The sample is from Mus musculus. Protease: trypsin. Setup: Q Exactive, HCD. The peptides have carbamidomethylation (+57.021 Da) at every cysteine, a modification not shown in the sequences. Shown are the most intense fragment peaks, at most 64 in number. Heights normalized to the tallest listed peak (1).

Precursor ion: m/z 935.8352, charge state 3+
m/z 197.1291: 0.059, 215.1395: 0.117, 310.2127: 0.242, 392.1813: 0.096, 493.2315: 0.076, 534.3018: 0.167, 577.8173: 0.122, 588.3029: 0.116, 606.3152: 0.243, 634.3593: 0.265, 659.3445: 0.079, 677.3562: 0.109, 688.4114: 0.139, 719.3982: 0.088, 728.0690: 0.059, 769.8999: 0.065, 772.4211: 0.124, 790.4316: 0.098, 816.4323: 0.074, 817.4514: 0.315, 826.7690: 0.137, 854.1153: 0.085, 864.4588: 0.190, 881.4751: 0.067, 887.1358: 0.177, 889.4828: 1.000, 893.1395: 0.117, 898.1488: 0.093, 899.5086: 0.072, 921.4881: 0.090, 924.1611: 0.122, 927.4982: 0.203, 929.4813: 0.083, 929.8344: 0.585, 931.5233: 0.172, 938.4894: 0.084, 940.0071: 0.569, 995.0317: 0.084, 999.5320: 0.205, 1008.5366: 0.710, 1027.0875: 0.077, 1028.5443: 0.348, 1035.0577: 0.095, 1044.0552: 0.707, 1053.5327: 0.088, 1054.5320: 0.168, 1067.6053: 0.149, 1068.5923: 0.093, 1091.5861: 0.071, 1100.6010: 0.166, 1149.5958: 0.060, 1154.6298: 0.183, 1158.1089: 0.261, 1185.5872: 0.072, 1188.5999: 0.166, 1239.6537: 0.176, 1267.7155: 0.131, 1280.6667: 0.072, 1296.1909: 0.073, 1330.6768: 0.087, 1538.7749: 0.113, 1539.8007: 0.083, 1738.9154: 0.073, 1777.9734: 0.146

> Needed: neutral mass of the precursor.
Applying (m/z − 1.00728) × 3 yields 2804.484 Da.

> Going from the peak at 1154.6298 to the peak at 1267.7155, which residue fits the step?
Observed difference: 113.0857. Matching residue: leucine or isoleucine (L/I). Residue mass: 113.0841.

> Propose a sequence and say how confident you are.
LTLYDIAHTPGVAADLSHIETRANVK, very high, 99%

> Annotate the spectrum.
197.13: b2-H2O
215.14: b2
310.21: b3-H2O
392.18: int. LYD
493.23: int. TLYD
534.30: y9++
577.82: y10++
588.30: b5-H2O
606.32: b5
634.36: y11++
688.41: y6
719.40: b6
769.90: b15++
772.42: b7-H2O
790.43: b7
817.45: y7
826.77: y23+++
864.46: y24+++
889.48: y17++
927.50: b8
929.48: b18-H2O++
929.83: parent-H2O+++
938.49: b18++
940.01: y18++
995.03: b19++
999.53: y19-H2O++
1008.54: y19++
1028.54: b9
1035.06: y20-H2O++
1044.06: y20++
1067.61: y9
1091.59: y21-H2O++
1100.60: y21++
1149.60: y22-NH3++
1154.63: y10
1158.11: y22++
1239.65: y23++
1267.72: y11
1280.67: b24++
1296.19: y24++
1538.77: b15
1738.92: b17
1777.97: y17